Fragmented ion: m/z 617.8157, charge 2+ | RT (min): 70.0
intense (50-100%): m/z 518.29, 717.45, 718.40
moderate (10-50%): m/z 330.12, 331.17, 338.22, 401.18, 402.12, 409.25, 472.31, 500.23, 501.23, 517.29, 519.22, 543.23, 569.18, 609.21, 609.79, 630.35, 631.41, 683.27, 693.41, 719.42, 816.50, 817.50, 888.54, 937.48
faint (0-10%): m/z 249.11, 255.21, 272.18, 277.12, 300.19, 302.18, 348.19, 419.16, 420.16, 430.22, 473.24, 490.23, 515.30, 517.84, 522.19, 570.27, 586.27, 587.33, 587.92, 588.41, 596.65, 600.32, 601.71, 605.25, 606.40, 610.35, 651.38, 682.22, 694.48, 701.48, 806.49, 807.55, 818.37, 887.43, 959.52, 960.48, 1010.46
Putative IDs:
* EFAAVSLPSGEK	99%
Molecular formula: C55H87N13O19
Intensity explained: 48%
Bond coverage: 7 of 11
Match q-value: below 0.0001
From protein: F-actin-capping protein subunit alpha (AB1Y20_008892, A0AB34K013)
Taxon: Prymnesium parvum
Order taken from the database: E1-F2, P8-G10, E11-K12
Peak annotations: 249.11 = a2, 277.12 = b2, 330.12 = b3-H2O, 348.19 = b3, 401.18 = b4-H2O, 419.16 = b4, 490.23 = a5, 500.23 = b5-H2O, 517.29 = y5, 518.29 = b5, 605.25 = b6, 630.35 = y6, 717.45 = y7, 718.40 = b7, 719.42 = b7 isotope, 816.50 = y8, 887.43 = y9, 959.52 = b10, 960.48 = b10 isotope

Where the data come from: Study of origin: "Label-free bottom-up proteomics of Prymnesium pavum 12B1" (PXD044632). This sample is of Prymnesium parvum origin. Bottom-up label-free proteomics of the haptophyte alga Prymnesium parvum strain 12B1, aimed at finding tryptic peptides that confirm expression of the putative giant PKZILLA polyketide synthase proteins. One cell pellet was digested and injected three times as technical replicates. Conditions of this sample: strain: 12B1; material: lyophilized cell pellet; extract: tryptic peptides (urea/SDS lysate). The proteins had been digested by trypsin. Precursors were fragmented using CID; instrument: Orbitrap Fusion. Low-resolution MS/MS; allow 0.5 m/z on fragment masses.